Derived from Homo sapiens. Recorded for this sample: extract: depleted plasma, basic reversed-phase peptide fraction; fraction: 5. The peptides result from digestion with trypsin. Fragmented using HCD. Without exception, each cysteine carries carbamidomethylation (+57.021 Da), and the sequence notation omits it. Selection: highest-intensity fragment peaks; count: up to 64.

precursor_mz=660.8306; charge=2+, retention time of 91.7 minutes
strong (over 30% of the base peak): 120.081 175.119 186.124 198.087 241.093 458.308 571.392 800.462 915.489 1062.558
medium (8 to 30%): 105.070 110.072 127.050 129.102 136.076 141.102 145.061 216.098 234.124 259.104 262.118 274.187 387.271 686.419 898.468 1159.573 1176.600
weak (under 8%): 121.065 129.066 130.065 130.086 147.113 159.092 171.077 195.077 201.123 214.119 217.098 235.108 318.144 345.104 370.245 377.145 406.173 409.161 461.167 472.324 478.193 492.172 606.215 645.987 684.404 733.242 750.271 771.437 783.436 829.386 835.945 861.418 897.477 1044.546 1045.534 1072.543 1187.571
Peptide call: (carb)-TNFDNDIALVR [almost certain]
Formula: C56H89N17O20
Calculated mass: 1319.6470 Da
Precursor error: -0.3 ppm
Explained intensity: 67%
Backbone bonds with an ion: 10 of 10
Precursor neutral mass: 1319.647 Da
Annotated peaks: imm(F) 120.08, b1 145.06, y1 175.12, internal NF-28 234.12, b2-18 241.09, b2 259.10, internal NF 262.12, y2 274.19, internal DND 345.10, y3-17 370.25, internal NFD 377.15, y3 387.27, b3 406.17, y4 458.31, internal FDND 492.17, y5 571.39, y6 686.42, b6-17 733.24, b6 750.27, y7-17 783.44, y7 800.46, y8-18 897.48, y8-17 898.47, y8 915.49, y9-18 1044.55, y9-17 1045.53, y9 1062.56, y10-17 1159.57, y10 1176.60